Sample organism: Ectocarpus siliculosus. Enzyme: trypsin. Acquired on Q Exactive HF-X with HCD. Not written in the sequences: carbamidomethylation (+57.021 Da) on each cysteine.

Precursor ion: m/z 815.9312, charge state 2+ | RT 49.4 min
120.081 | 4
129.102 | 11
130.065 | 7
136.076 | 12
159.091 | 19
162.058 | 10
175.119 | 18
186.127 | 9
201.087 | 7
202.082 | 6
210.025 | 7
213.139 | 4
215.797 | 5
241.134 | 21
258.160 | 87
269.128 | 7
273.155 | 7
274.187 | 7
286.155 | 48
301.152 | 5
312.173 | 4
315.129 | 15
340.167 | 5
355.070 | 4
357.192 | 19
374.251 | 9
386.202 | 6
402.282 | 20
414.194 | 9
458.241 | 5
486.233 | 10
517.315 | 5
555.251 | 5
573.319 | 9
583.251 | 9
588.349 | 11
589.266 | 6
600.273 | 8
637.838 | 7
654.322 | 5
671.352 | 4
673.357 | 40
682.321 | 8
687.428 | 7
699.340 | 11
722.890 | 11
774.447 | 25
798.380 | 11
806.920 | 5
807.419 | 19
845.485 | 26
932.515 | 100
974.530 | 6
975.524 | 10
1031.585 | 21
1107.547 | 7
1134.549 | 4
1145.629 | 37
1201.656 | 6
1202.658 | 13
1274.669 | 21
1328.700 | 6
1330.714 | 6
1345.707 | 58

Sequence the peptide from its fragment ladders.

The precursor's neutral mass is 1629.848 Da, given m/z 815.9312 and charge 2+.

The y-ion series, read from the C-terminus, with a start of 19.018 (water plus a proton):
y1 175.119: +156.101 = R
y2 274.187: +99.068 = V
y3 402.282: +128.095 = K
y4 517.315: +115.033 = D
y5 588.349: +71.034 = A
y? 774.447: +186.098 = possibly W, or S + V (order not shown)
y? 845.485: +71.038 = A
y? 932.515: +87.030 = S
y? 1031.585: +99.070 = V
y? 1145.629: +114.044 = N
y? 1274.669: +129.040 = E
y? 1345.707: +71.038 = A
Delta mass, final y ion to intact peptide (MH+): 285.15 = possibly E + R, or V + W (order not shown)

With a proton (1.007) as the starting point, the b ladder from the N-terminus reads:
b2 286.155: +285.148 = possibly E + R, or V + W (order not shown)
b3 357.192: +71.037 = A
b4 486.233: +129.041 = E
b5 600.273: +114.040 = N
b6 699.340: +99.067 = V

Combined: <gap 285.148>AENVSA<gap 186.098>ADKVR. These steps give only the mass of each gap.

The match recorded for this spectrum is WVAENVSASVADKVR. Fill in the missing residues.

The gap of 285.148 is WV, calculated 285.148.
The gap of 186.098 is SV, calculated 186.100.
The peptide's calculated mass is 1629.847 Da.

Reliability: high, 99%
Peak labels: 159.091 W immonium; 175.119 y1; 201.087 int. AE; 258.160 a2; 274.187 y2; 286.155 b2; 315.129 int. AEN; 357.192 b3; 402.282 y3; 458.241 a4; 486.233 b4; 517.315 y4; 573.319 y11(2+); 583.251 b5-NH3; 588.349 y5; 600.273 b5; 637.838 y12(2+); 671.352 a6; 673.357 y13(2+); 682.321 b6-NH3; 699.340 b6; 722.890 y14(2+); 774.447 y7; 806.920 prec-H2O(2+); 807.419 prec-NH3(2+); 845.485 y8; 932.515 y9; 1031.585 y10; 1145.629 y11; 1274.669 y12; 1345.707 y13
Likely interfering peptide: SGGVQGGISNGETIVVR/2 at m/z 815.43, with 202.082 b3; 301.152 b4; 974.530 y9; 1201.656 y12